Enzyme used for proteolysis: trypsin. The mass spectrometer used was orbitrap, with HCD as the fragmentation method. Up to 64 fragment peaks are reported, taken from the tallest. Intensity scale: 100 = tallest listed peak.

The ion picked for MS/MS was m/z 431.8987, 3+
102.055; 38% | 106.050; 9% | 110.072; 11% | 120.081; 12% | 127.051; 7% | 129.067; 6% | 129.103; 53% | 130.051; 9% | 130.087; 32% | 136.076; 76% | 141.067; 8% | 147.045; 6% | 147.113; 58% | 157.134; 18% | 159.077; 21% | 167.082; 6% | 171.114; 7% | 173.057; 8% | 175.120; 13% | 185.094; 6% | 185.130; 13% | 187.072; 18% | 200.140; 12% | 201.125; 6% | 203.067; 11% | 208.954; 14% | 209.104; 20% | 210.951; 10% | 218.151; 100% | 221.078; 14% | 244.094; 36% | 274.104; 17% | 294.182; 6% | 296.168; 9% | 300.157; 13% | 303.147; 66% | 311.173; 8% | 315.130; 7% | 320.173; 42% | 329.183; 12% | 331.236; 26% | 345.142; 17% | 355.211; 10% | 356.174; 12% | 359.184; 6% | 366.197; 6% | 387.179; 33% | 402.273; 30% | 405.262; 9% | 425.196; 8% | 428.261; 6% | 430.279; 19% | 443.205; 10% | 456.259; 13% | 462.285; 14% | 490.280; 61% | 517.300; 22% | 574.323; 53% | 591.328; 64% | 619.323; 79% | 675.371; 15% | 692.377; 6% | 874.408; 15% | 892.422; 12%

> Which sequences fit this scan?
YRLGETGDAIAK - almost certain, 99%

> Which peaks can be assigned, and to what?
147.11 -> y1 | 218.15 -> y2 | 331.24 -> y3 | 402.27 -> y4 | 517.30 -> y5 | 574.32 -> y6 | 675.37 -> y7 | 320.17 -> b2 | 490.28 -> b4 | 619.32 -> b5 | 892.42 -> b8 | 129.10 -> y1-H2O | 130.09 -> y1-NH3 | 200.14 -> y2-H2O | 201.13 -> y2-NH3 | 329.18 -> y7-H2O^2+ | 303.15 -> b2-NH3 | 874.41 -> b8-H2O | 405.26 -> a3 | 462.29 -> a4 | 591.33 -> a5 | 141.07 -> TG-H2O internal | 157.13 -> AI-CO internal | 159.08 -> TG internal | 171.11 -> LG internal | 173.06 -> GD internal | 185.13 -> AI internal | 187.07 -> GE internal | 244.09 -> GDA internal | 274.10 -> TGD internal | 300.16 -> LGE internal | 345.14 -> GETG internal | 456.26 -> RLGE internal | 102.06 -> imm(E) | 136.08 -> imm(Y)

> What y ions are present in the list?
y1, y2, y3, y4, y5, y6 and y7.

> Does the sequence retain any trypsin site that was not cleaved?
Count: 1. Location: after R2.

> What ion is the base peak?
m/z 218.151 is labelled y2, which refers to the last 2 residues (AK), charge 1+.